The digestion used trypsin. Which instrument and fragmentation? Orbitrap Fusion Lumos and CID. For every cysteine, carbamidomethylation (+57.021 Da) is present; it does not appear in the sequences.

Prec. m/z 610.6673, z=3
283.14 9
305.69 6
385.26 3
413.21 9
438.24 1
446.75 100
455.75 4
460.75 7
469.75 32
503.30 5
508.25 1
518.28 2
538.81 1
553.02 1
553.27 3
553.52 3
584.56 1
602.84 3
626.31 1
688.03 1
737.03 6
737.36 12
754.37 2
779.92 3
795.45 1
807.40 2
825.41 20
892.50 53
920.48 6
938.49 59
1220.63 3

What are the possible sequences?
{"VATPEQQAIPGQPQPIR": "99%"}

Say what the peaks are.
446.75 [y(8) 2+]; 938.49 [b(9)]; 892.50 [y(8)]; 825.41 [b(8)]; 283.14 [internal PGQ]; 920.48 [b(9)-H2O]; 305.69 [y(5) 2+]; 503.30 [y(9) 2+]; 779.92 [y(14) 2+]; 385.26 [y(3)]; 1220.63 [b(12)]; 602.84 [y(11) 2+]; 807.40 [b(8)-H2O]; 754.37 [b(7)]; 795.45 [y(7)]; 626.31 [b(6)]; 438.24 [y(8)-NH3 2+]; 508.25 [internal PGQPQ]; 538.81 [y(10) 2+]

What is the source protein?
Bacterial microcompartment shell protein PduB (pduB, P37449, Salmonella typhimurium), residues 18 to 34 (shared; other genes: 6).